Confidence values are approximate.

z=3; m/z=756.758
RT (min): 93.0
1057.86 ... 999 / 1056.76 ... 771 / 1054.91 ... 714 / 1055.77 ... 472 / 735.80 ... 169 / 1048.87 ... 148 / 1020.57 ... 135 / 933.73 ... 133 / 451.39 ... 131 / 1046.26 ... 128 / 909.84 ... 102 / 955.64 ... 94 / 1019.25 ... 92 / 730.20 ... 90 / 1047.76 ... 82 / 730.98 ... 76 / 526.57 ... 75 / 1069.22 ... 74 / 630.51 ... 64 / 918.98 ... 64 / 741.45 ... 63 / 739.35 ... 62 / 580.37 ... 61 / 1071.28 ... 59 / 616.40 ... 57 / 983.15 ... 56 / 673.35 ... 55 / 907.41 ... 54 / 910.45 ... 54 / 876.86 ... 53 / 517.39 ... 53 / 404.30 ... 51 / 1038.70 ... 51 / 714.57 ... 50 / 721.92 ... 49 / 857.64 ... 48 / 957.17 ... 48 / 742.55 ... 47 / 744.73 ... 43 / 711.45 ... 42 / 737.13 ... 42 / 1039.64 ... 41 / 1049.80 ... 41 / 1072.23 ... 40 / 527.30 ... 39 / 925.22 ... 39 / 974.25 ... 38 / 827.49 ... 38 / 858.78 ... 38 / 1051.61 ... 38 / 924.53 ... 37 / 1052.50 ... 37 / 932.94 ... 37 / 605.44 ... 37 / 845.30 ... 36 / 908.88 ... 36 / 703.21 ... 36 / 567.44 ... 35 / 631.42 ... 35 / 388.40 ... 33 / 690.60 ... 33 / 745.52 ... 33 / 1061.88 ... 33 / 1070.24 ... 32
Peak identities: 451.39 -> y1 +K(tmtpro), 580.37 -> y2 +E, 924.53 -> y5 +GTW, 1038.70 -> y6 +N, 404.30 -> b1 +(tmtpro)-V, 517.39 -> b2 +I, 630.51 -> b3 +I, 909.84 -> b12 2+, 1020.57 -> y6-H2O, 955.64 -> b5-NH3, 631.42 -> b3 iso1, 1039.64 -> y6 iso1
Assignment: (tmtpro)-VIIWREENGTWEK(tmtpro)
P(correct): 90%
Other possibilities: none found
Modified residues: a TMTpro tag on the N-terminus and a TMTpro tag on K13
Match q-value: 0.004
Species: Homo sapiens
Measured neutral mass: 2267.252 Da
Order not shown by the fragments: W4-E7, G9-W11

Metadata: Material from Homo sapiens was analysed. Experimental condition: strain: HEK293T; material: cell lysate, soluble fraction after heating; treatment: thermal gradient 42-62 °C (PISA); fraction: 2. enzyme=trypsin. Note that the data were acquired on Orbitrap Eclipse with CID fragmentation. MS2 resolution: low (0.5 m/z tolerance).